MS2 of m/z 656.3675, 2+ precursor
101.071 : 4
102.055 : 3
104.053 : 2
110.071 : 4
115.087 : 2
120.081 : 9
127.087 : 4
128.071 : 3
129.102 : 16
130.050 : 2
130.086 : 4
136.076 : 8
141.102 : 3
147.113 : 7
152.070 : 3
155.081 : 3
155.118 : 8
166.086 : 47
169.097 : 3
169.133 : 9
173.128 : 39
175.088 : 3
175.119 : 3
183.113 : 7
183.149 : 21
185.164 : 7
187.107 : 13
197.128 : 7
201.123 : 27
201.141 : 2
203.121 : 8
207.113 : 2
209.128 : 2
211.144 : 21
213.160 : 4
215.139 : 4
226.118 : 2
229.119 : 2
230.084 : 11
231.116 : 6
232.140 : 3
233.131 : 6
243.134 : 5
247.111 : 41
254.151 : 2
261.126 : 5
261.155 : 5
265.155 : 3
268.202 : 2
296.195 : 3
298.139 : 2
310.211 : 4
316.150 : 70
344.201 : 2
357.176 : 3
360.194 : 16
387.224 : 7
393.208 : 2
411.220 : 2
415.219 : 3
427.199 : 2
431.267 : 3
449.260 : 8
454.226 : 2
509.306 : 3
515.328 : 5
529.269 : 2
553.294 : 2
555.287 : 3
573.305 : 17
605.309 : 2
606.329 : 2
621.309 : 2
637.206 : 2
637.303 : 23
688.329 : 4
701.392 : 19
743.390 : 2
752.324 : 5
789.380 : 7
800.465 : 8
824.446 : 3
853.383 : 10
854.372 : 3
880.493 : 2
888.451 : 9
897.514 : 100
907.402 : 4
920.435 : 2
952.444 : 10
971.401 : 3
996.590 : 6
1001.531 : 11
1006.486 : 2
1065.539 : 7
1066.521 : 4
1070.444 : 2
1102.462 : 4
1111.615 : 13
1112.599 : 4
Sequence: SIDVPVGEAVLGR (confidence 99%)
Elemental formula: C57H98N16O19
Monoisotopic mass: 1310.7194 Da
Explained intensity: 40%
Backbone bonds with an ion: 8 of 12
Protein: ATP synthase subunit beta (atpD, E6MDW3)
Neutral mass: 1310.720 Da
Peak annotations: y1 (175.119), y2 (232.140), y5 (515.328), y7 (701.392), y8 (800.465), y9 (897.514), y9^2+ (449.260), y10 (996.590), y11 (1111.615), b2 (201.123), b3 (316.150), b4 (415.219), y9-NH3 (880.493), b2-H2O (183.113), b3-H2O (298.139), a2 (173.128), a4 (387.224), internal PVG (254.151), internal VPV (296.195), internal VGEA (357.176), internal PVGEA (454.226), internal PVGEAV (553.294), imm. E (102.055)

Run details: The study's record names Anaerostipes caccae and Pseudoramibacter alactolyticus. Sample details: material: cells; time: mid-exponential phase. Protease for the digest: trypsin. Run on Q Exactive, fragmented with HCD.